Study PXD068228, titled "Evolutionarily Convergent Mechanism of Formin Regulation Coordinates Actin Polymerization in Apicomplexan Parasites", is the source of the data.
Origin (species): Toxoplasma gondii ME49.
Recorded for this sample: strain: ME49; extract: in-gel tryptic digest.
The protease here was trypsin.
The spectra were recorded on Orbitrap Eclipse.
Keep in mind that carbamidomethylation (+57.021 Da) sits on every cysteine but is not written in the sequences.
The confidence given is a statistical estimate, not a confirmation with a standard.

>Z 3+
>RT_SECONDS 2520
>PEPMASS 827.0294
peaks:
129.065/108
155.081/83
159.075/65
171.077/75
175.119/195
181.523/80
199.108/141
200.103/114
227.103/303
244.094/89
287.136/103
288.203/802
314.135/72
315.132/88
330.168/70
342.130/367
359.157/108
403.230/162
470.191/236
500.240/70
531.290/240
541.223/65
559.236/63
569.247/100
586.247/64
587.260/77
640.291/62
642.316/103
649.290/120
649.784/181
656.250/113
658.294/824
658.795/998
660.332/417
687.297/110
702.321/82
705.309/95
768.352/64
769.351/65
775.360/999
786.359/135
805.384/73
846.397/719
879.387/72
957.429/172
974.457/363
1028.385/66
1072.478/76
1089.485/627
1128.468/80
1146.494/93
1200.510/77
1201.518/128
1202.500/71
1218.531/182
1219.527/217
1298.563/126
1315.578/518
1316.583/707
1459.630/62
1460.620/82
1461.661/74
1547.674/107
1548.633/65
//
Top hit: GAASSTETVESGSPEDQADEQDLR (confidence 99%)
PTMs: none | Formula: C97H155N29O47 | Calculated monoisotopic mass: 2478.0630 Da | Share of listed intensity explained: 87% | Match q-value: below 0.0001 | Protein: Uncharacterized protein (TGME49_217680, S8EUV4) | Location: 1165-1188 | Organism: Toxoplasma gondii | Observed mass: 2478.066 Da
Interpreted peaks: b2 129.065; internal AS 159.075; y1 175.119; internal PE-CO 199.108; b3 200.103; internal PE 227.103; internal DQ 244.094; b4 287.136; y2 288.203; internal SPE 314.135; internal DQA 315.132; internal ETV 330.168; internal PED 342.130; y3 403.230; internal PEDQ 470.191; y4 531.290; internal PEDQA 541.223; b7-H2O 586.247; y5-H2O 642.316; y11-H2O++ 649.290; y11-NH3++ 649.784; internal PEDQAD 656.250; y11++ 658.294; y11++ isotope 658.795; y5 660.332; b8-H2O 687.297; b8 705.309; y6 775.360; b9-H2O 786.359; y7 846.397; y16-NH3++ 879.387; y8-NH3 957.429; y8 974.457; y9 1089.485; b13-H2O 1146.494; y10-H2O 1200.510; y10 1218.531; y10 isotope 1219.527; y11-NH3 1298.563; y11 1315.578; y11 isotope 1316.583; y13 1459.630